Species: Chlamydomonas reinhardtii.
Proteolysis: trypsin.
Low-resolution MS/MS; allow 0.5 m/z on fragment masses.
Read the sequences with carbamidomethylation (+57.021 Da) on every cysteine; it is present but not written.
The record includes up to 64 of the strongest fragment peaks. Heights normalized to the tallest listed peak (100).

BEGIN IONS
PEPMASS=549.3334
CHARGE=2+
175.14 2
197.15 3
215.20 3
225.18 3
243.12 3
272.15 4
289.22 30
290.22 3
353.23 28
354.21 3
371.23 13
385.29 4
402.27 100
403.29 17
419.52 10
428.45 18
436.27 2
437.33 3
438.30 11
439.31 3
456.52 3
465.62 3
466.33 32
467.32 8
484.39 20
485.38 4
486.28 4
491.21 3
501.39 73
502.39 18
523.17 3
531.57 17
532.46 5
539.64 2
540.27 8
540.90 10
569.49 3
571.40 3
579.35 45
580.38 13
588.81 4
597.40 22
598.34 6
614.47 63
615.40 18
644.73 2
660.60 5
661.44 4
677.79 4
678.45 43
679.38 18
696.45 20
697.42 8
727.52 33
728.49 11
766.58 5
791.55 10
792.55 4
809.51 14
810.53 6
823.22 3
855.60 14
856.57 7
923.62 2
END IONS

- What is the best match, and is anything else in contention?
  1) ELQILVLNR | confident, 99%

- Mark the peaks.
  175.14 is y1; 215.20 is a2; 225.18 is b2-H2O; 243.12 is b2; 272.15 is y2-NH3; 289.22 is y2; 353.23 is b3-H2O; 371.23 is b3; 385.29 is y3-NH3; 402.27 is y3; 403.29 is y3 iso1; 428.45 is y7 2+; 466.33 is b4-H2O; 484.39 is b4; 485.38 is b4 iso1; 501.39 is y4; 502.39 is y4 iso1; 540.27 is prec-H2O 2+; 579.35 is b5-H2O; 597.40 is b5; 598.34 is b5 iso1; 614.47 is y5; 615.40 is y5 iso1; 678.45 is b6-H2O; 679.38 is b6-H2O iso1; 696.45 is b6; 697.42 is b6 iso1; 727.52 is y6; 728.49 is y6 iso1; 791.55 is b7-H2O; 809.51 is b7; 810.53 is b7 iso1; 855.60 is y7; 856.57 is y7 iso1; 923.62 is b8

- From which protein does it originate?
  Pherophorin domain-containing protein (CHLRE_06g263700v5, A0A2K3DMU5), residues 121 to 129.

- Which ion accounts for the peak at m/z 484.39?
  It is b4 at m/z 484.39: the first 4 residues (ELQI), charge 1+.

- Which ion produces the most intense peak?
  The signal at m/z 402.27 corresponds to y3, namely the last 3 residues (LNR), charge 1+.